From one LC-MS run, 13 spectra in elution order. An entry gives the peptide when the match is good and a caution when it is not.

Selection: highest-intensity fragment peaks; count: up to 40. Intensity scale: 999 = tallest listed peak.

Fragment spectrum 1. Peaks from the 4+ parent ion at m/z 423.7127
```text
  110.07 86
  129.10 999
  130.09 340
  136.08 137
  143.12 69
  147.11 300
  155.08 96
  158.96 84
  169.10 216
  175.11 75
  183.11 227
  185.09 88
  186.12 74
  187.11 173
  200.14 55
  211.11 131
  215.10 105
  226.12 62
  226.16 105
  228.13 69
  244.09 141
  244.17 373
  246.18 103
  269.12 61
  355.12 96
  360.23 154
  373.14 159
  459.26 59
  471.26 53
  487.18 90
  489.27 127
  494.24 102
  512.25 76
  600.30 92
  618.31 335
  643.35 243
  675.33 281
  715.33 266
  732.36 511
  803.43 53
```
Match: VDPGNKDYKTDNTPK, probability 0.90
Theoretical neutral mass: 1690.8162 Da
Peak assignments: 147.11 -> y1; 244.17 -> y2; 459.26 -> y4; 675.33 -> y6; 803.43 -> y7; 215.10 -> b2; 129.10 -> y1-18; 130.09 -> y1-17; 226.16 -> y2-18; 187.11 -> a2; 269.12 -> int PGN; 512.25 -> int PGNKD; 136.08 -> imm(Y)
Likely also present: LNEENVK, charge 2, m/z 423.22; its peaks: 228.13 -> b2; 246.18 -> y2; 360.23 -> y3; 489.27 -> y4; 618.31 -> y5; 732.36 -> y6

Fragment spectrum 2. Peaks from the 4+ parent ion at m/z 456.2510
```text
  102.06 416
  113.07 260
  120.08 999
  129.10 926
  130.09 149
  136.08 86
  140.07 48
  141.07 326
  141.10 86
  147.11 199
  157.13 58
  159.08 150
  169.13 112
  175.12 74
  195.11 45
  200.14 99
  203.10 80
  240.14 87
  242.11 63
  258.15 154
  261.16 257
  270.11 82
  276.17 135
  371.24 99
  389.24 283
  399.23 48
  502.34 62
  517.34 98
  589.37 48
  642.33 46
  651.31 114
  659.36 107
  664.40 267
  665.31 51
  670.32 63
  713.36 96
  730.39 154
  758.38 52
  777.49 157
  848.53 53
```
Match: GTEPAKENFAIFKLEK, probability 0.90
Theoretical neutral mass: 1820.9672 Da
Peak assignments: 147.11 -> y1; 389.24 -> y3; 517.34 -> y4; 664.40 -> y5; 777.49 -> y6; 848.53 -> y7; 159.08 -> b2; 129.10 -> y1-18; 130.09 -> y1-17; 258.15 -> y2-18; 141.07 -> b2-18; 270.11 -> b3-18; 200.14 -> int AK; 276.17 -> int FK; 502.34 -> int IFKL; 102.06 -> imm(E); 120.08 -> imm(F)

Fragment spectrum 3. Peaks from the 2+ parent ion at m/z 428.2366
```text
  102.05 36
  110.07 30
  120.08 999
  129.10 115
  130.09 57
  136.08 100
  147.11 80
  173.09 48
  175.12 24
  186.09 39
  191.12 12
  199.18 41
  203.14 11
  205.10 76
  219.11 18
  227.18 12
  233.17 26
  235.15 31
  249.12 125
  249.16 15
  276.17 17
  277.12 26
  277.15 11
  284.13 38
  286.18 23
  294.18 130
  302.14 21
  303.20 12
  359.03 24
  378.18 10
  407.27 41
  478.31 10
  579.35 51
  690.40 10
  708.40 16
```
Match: FETAIFK, probability 0.99
Theoretical neutral mass: 854.4538 Da
Peak assignments: 147.11 -> y1; 294.18 -> y2; 407.27 -> y3; 478.31 -> y4; 579.35 -> y5; 708.40 -> y6; 277.12 -> b2; 129.10 -> y1-18; 130.09 -> y1-17; 276.17 -> y2-18; 277.15 -> y2-17; 249.12 -> a2; 173.09 -> int TA; 284.13 -> int ETA-18; 286.18 -> int TAI; 302.14 -> int ETA; 102.05 -> imm(E); 120.08 -> imm(F)

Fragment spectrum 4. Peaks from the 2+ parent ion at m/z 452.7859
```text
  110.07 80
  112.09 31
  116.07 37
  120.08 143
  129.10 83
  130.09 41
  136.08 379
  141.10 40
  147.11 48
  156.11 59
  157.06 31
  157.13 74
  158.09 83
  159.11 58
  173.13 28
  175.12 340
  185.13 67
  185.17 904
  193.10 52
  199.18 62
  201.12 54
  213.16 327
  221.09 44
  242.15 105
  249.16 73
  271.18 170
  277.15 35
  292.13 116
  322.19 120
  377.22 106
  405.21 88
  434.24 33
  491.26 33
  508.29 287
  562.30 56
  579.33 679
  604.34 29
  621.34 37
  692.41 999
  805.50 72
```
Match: VIIAGYLR, probability 0.99
Theoretical neutral mass: 903.5542 Da
Peak assignments: 175.12 -> y1; 508.29 -> y4; 579.33 -> y5; 692.41 -> y6; 805.50 -> y7; 213.16 -> b2; 158.09 -> y1-17; 271.18 -> y2-17; 434.24 -> y3-17; 491.26 -> y4-17; 562.30 -> y5-17; 185.17 -> a2; 157.13 -> int IA-28; 185.13 -> int IA; 193.10 -> int GY-28; 221.09 -> int GY; 242.15 -> int IAG; 249.16 -> int YL-28; 277.15 -> int YL; 292.13 -> int AGY; 405.21 -> int IAGY; 112.09 -> imm(R-17); 136.08 -> imm(Y)

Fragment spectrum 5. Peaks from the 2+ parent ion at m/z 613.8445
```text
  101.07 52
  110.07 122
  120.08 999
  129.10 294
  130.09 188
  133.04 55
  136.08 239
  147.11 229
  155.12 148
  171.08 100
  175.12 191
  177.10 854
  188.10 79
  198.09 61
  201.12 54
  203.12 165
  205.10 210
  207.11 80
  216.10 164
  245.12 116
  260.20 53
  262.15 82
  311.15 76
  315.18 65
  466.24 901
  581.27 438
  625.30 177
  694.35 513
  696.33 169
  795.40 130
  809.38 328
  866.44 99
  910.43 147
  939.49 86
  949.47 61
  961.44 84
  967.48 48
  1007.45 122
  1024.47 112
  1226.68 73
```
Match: [Gln->pyro-Glu]-QRIEDAVATLK, probability 0.90
Theoretical neutral mass: 1225.6667 Da
Peak assignments: 147.11 -> y1; 260.20 -> y2; 625.30 -> b5; 696.33 -> b6; 795.40 -> b7; 866.44 -> b8; 967.48 -> b9; 129.10 -> y1-18; 130.09 -> y1-17; 949.47 -> b9-18; 939.49 -> a9; 1226.68 -> precursor; 101.07 -> imm(Q)
Likely also present: GFNTDIDGFSR, charge 2, m/z 614.79; its peaks: 175.12 -> y1; 205.10 -> b2; 262.15 -> y2; 466.24 -> y4; 581.27 -> y5; 694.35 -> y6; 809.38 -> y7; 910.43 -> y8; 1024.47 -> y9

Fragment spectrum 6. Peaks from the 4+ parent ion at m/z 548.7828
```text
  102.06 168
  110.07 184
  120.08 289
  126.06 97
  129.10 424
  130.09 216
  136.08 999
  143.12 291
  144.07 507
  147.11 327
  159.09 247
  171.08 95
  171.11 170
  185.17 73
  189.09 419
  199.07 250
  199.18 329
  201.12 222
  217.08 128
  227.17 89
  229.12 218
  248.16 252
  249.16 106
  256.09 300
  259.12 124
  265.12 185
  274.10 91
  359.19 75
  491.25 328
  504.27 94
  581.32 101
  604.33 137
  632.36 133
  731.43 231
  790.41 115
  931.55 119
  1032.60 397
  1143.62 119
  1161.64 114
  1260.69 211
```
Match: ILYEDENHKFIWLGGETK, probability 0.90
Theoretical neutral mass: 2191.0950 Da
Peak assignments: 147.11 -> y1; 248.16 -> y2; 491.25 -> y5; 604.33 -> y6; 790.41 -> y7; 227.17 -> b2; 129.10 -> y1-18; 130.09 -> y1-17; 359.19 -> y3-18; 1161.64 -> y10-17; 581.32 -> y10-17^2+; 199.18 -> a2; 143.12 -> int LG-28; 171.11 -> int LG; 102.06 -> imm(E); 110.07 -> imm(H); 120.08 -> imm(F); 136.08 -> imm(Y); 159.09 -> imm(W)

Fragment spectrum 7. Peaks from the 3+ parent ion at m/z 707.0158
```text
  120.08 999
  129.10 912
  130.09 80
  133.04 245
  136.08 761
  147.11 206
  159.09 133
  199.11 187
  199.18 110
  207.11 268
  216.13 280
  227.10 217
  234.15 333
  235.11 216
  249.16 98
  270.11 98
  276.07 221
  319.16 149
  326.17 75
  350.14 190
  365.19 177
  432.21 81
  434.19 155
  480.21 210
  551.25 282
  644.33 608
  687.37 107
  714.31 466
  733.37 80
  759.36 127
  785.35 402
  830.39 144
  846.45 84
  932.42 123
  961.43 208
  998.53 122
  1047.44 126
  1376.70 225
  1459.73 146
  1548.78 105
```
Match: LYKEGLLDPEMADPIDGDK, probability 0.90
Theoretical neutral mass: 2118.0191 Da
Peak assignments: 147.11 -> y1; 319.16 -> y3; 434.19 -> y4; 644.33 -> y6; 759.36 -> y7; 830.39 -> y8; 961.43 -> y9; 129.10 -> y1-18; 130.09 -> y1-17; 687.37 -> b6-17; 249.16 -> a2; 326.17 -> int LDP; 136.08 -> imm(Y)
Likely also present: SKTDTTVLKDATDTAAC[Carbamidomethyl]DFAYADMSK, charge 4, m/z 707.33; its peaks: 216.13 -> b2; 234.15 -> y2; 365.19 -> y3; 432.21 -> b4; 480.21 -> y4; 551.25 -> y5; 714.31 -> y6; 733.37 -> b7; 785.35 -> y7; 846.45 -> b8; 932.42 -> y8; 1047.44 -> y9; 1376.70 -> b13; 1548.78 -> b15

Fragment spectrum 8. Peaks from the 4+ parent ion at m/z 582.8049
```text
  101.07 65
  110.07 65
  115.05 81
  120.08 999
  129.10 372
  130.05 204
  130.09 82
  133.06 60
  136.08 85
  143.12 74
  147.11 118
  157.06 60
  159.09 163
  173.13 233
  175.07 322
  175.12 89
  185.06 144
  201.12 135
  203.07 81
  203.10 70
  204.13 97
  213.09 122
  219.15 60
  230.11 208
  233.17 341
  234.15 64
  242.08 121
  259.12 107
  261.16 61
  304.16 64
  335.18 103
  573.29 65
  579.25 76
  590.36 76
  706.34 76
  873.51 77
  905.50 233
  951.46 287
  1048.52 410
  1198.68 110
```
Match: SIIESLEDQDPDLAEEIKKR, probability 0.60
Peak assignments: 175.12 -> y1; 873.51 -> y7; 1198.68 -> y10; 201.12 -> b2; 173.13 -> a2; 101.07 -> imm(Q)

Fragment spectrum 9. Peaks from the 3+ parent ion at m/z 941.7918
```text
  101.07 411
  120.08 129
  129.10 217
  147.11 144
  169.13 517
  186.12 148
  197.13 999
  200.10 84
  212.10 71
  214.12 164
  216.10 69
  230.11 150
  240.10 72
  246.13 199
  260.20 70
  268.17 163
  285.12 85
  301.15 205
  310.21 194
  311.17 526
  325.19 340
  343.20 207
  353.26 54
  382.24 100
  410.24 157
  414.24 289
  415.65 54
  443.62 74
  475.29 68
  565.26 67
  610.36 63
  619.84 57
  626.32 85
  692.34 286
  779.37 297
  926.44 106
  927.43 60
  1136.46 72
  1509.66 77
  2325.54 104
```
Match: LTQAPVIPVNVTDM[Oxidation]QNC[Carbamidomethyl]FSGC[Carbamidomethyl]TNLK, probability 0.90
Theoretical neutral mass: 2822.3401 Da
Peak assignments: 147.11 -> y1; 260.20 -> y2; 475.29 -> y4; 692.34 -> y6; 779.37 -> y7; 926.44 -> y8; 343.20 -> b3; 414.24 -> b4; 610.36 -> b6; 129.10 -> y1-18; 197.13 -> b2-18; 325.19 -> b3-18; 186.12 -> int VN-28; 200.10 -> int QA; 212.10 -> int TQ-18; 214.12 -> int VN; 216.10 -> int TN; 230.11 -> int TQ; 268.17 -> int APV; 301.15 -> int TQA; 310.21 -> int PVI; 311.17 -> int PVN; 410.24 -> int PVNV; 626.32 -> int PVNVTD; 101.07 -> imm(Q); 120.08 -> imm(F)

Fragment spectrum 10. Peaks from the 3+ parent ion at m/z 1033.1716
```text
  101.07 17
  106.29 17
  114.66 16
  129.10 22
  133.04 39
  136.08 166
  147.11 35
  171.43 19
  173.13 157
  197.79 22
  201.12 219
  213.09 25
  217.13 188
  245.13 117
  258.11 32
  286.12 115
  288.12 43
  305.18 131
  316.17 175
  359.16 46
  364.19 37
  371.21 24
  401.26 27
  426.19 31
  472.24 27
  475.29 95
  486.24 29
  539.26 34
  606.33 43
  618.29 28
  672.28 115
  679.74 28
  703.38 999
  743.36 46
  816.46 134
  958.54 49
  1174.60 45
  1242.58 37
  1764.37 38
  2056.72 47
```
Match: TVYPDSSGLDVNSC[Carbamidomethyl]PFALTDAAIPMGLSAK, probability 0.90
Theoretical neutral mass: 3096.4784 Da
Peak assignments: 147.11 -> y1; 305.18 -> y3; 475.29 -> y5; 606.33 -> y6; 703.38 -> y7; 816.46 -> y8; 958.54 -> y10; 1174.60 -> y12; 201.12 -> b2; 364.19 -> b3; 129.10 -> y1-18; 173.13 -> a2; 213.09 -> int PD; 217.13 -> int PF-28; 245.13 -> int PF; 258.11 -> int DAA; 286.12 -> int PMG; 288.12 -> int TDA; 316.17 -> int PFA; 359.16 -> int TDAA; 486.24 -> int PMGLS; 133.04 -> imm(C(cam)); 136.08 -> imm(Y)

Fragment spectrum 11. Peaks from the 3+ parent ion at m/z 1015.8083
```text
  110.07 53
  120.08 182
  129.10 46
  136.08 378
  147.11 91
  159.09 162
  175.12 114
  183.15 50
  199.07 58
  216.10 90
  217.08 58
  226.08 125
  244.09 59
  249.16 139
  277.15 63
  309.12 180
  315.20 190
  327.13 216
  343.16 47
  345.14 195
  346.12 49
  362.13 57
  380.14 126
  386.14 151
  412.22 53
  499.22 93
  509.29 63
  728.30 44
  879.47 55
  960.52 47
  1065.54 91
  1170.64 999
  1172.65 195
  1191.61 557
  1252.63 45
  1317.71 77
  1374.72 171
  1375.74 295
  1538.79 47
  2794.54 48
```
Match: ENTIFTNC[Carbamidomethyl]ALTEDGDIWWEQIGHPAK, probability 0.90
Theoretical neutral mass: 3044.3974 Da
Peak assignments: 147.11 -> y1; 315.20 -> y3; 509.29 -> y5; 879.47 -> y8; 1065.54 -> y9; 244.09 -> b2; 345.14 -> b3; 129.10 -> y1-18; 226.08 -> b2-18; 327.13 -> b3-18; 216.10 -> a2; 346.12 -> int NC[Carbamidomethyl]A; 110.07 -> imm(H); 120.08 -> imm(F); 159.09 -> imm(W)

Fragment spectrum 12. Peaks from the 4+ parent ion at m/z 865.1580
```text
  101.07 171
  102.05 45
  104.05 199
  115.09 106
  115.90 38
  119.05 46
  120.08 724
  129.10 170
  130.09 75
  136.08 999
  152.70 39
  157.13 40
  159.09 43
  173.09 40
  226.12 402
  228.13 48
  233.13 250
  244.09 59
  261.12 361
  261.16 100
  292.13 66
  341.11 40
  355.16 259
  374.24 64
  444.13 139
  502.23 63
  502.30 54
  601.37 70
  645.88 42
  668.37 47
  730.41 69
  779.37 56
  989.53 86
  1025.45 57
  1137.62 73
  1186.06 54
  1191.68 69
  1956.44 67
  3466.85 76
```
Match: YTESGAAVMDMYQPYLPQEFFSTAEVQLNK, probability 0.60
Peak assignments: 261.16 -> y2; 374.24 -> y3; 502.30 -> y4; 601.37 -> y5; 730.41 -> y6; 989.53 -> y9; 129.10 -> y1-18; 130.09 -> y1-17; 173.09 -> int TA; 226.12 -> int QP; 228.13 -> int VQ; 233.13 -> int PY-28; 261.12 -> int PY; 292.13 -> int YQ; 355.16 -> int PQE; 502.23 -> int PQEF; 101.07 -> imm(Q); 102.05 -> imm(E); 104.05 -> imm(M); 120.08 -> imm(F); 136.08 -> imm(Y)

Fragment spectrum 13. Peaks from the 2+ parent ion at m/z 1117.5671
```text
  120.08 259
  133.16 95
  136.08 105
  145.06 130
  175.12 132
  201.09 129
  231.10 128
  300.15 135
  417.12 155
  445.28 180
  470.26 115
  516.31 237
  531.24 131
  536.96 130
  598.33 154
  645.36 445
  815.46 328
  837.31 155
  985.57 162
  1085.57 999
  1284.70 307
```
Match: SGETEDAFIADLAVAVEAGQIK, probability 0.90
Theoretical neutral mass: 2233.1114 Da
Peak assignments: 445.28 -> y4; 516.31 -> y5; 645.36 -> y6; 815.46 -> y8; 985.57 -> y10; 1284.70 -> y13; 145.06 -> b2; 598.33 -> y12-18^2+; 201.09 -> int EA; 231.10 -> int ET; 300.15 -> int IAD; 120.08 -> imm(F)

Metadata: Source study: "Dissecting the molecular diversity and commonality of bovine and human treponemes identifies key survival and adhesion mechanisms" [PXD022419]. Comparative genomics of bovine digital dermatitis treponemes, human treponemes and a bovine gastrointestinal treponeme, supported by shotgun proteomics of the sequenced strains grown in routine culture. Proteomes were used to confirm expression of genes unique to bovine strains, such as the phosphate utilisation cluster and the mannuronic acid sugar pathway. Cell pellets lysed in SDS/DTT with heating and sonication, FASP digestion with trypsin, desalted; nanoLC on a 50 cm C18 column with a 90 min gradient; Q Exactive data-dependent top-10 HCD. Sample conditions: material: cell pellet. The sample was digested using trypsin. Mass spectrometer used: Q Exactive.